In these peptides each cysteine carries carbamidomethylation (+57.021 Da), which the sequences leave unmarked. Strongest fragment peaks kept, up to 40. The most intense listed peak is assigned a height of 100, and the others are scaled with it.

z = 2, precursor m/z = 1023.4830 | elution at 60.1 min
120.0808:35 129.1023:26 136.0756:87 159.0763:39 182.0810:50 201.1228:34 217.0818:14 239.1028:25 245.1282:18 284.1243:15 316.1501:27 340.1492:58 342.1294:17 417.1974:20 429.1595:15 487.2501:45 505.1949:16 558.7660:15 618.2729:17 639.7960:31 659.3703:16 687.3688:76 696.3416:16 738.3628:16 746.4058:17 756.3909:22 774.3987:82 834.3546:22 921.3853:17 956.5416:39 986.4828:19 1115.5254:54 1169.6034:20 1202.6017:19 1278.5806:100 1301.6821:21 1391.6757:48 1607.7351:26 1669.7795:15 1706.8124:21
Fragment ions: y1 +Y = 182.0810 | y2 +G = 239.1028 | y3 +T = 340.1492 | b5 = 487.2501 | b7 +SL = 687.3688 | b8 +S = 774.3987 | b10 +PD = 986.4828 | b11 +E = 1115.5254 | b12 +Y = 1278.5806 | b12++ = 639.7960 | b13 +I = 1391.6757 | b13++ = 696.3416 | b15 +TD = 1607.7351 | b16 +V = 1706.8124 | b8-H2O = 756.3909 | a7 = 659.3703 | a8 = 746.4058 | TG internal = 159.0763 | SL internal = 201.1228 | TD internal = 217.0818 | TDV internal = 316.1501 | PDE internal = 342.1294 | TDVT internal = 417.1974 | SPDE internal = 429.1595 | PDEY internal = 505.1949 | PDEYI internal = 618.2729 | immonium Y = 136.0756
ID: KSDGVSLSPDEYITDVTGY (99%)
Modified residues: none
Molecular formula: C89H136N20O35
Error: +1.8 ppm
Cleavages seen: 11 of 18
Cleavage: one end was not made by the enzyme
Stretches of unproven order: K1-V5, S6-L7, P9-D10, T14-D15

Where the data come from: Sample details: organism: Brassica napus; material: rapeseed protein isolate; extract: alkaline extraction, acid precipitation, soluble at pH 7.2, ultrafiltration 3 kDa. Peptides were generated by digestion with trypsin. Instrument: Orbitrap Exploris 480, HCD.